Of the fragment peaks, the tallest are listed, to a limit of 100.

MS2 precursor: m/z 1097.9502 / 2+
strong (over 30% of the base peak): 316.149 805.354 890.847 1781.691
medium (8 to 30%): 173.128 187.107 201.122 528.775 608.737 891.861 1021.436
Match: SLDVPESESDDSEPDESETK - probable, 90%
Theoretical neutral mass: 2193.8921 Da; Mass error: -2.8 ppm; Share of listed intensity explained: 67%; Observed mass: 2193.886 Da; Stretches of unproven order: S1-L2, P5-D11, S12-E13, P14-K20
Identified fragments: 173.128 (a2) | 201.122 (b2) | 316.149 (b3) | 805.354 (y7) | 890.847 (y16(2+)) | 1021.436 (y9)

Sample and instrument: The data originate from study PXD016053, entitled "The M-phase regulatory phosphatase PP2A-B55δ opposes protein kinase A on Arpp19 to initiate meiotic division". Biological source: Xenopus laevis. The study asks which phosphatase dephosphorylates Arpp19 at serine 109 to release Xenopus oocytes from prophase arrest in response to progesterone, and identifies PP2A-B55δ. Proteomic analysis by LC-MS/MS was used in support of this work. The digest was prepared with trypsin. Instrument for these spectra: Q Exactive Plus.